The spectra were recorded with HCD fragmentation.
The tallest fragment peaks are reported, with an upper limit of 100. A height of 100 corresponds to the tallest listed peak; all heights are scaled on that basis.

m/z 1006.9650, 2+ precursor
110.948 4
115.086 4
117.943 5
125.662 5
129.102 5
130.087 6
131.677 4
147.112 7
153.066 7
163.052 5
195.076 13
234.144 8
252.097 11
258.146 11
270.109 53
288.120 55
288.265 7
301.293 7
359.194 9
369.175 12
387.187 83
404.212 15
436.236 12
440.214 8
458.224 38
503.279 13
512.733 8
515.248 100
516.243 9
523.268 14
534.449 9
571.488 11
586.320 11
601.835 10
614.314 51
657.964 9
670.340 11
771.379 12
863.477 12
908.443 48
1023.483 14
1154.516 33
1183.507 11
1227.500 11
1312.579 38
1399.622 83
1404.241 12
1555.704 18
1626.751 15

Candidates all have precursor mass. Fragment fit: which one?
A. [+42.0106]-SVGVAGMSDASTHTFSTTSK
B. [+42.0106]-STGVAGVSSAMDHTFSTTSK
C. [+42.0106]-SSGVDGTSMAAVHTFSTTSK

The answer is B.

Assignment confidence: confident
Marked peaks: 129.102 [y1-H2O] | 130.087 [y1-NH3] | 147.112 [y1] | 234.144 [y2] | 258.146 [int(TGV)] | 270.109 [b3-H2O] | 288.120 [b3] | 359.194 [a4] | 369.175 [b4-H2O] | 387.187 [b4] | 436.236 [y4] | 440.214 [b5-H2O] | 458.224 [b5] | 515.248 [b6] | 523.268 [y5] | 586.320 [a7] | 614.314 [b7] | 670.340 [y6] | 771.379 [y7] | 908.443 [y8] | 1023.483 [y9] | 1154.516 [y10] | 1312.579 [y12] | 1399.622 [y13] | 1555.704 [y15] | 1626.751 [y16]